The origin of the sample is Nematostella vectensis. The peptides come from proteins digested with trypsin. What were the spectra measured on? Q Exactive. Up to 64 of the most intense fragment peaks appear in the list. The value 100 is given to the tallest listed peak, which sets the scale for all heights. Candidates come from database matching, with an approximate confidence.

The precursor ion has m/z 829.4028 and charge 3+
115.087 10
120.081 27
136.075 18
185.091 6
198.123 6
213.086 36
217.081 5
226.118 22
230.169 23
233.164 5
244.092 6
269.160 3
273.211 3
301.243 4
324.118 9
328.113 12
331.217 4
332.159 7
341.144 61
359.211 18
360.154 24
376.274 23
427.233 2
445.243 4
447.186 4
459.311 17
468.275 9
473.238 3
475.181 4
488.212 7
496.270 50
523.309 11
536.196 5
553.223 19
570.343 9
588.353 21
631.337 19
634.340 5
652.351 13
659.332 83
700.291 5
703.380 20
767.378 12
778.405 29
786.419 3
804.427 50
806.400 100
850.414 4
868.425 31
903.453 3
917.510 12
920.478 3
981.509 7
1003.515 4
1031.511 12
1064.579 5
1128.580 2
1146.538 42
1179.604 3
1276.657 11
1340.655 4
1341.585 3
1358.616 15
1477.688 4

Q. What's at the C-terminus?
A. K, lysine.

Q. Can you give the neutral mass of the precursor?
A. 2485.187 Da, which is the difference m/z − 1.00728 multiplied by 3.

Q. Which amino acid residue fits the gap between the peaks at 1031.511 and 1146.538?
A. The gap equals 115.027 and corresponds to aspartate (D), which has a residue mass of 115.027.

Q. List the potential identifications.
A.
- (tmt)-EHYFPQDPDFITDEM(ox)K(tmt) (confident)

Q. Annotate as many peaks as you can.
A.
ion	m/z
y1	376.274
y2	523.309
y3	652.351
y4	767.378
y5	868.425
y6	981.509
y7	1128.580
y9	1340.655
b1	359.211
b2	496.270
b3	659.332
b4	806.400
b5	903.453
b6	1031.511
b7	1146.538
b9	1358.616
y2-CH4SO	459.311
y3-CH4SO	588.353
y3-H2O	634.340
y4-CH4SO	703.380
y5-CH4SO	804.427
y5-H2O	850.414
y6-CH4SO	917.510
y7-CH4SO	1064.579
y8-CH4SO	1179.604
y9-CH4SO	1276.657
b9-NH3	1341.585
a1	331.217
a2	468.275
a3	631.337
a4	778.405
a6	1003.515
int DP-CO	185.091
int PQ-CO	198.123
int DP	213.086
int TD	217.081
int PQ	226.118
int QD	244.092
int DPD	328.113
int PQD	341.144
int PDF	360.154
int PDFI	473.238
int DPDF	475.181
int FPQD	488.212
int PQDPD	553.223
int PQDPDF	700.291
F immonium	120.081
Y immonium	136.075
whole tag	230.169

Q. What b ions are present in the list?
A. b1, b2, b3, b4, b5, b6, b7 and b9.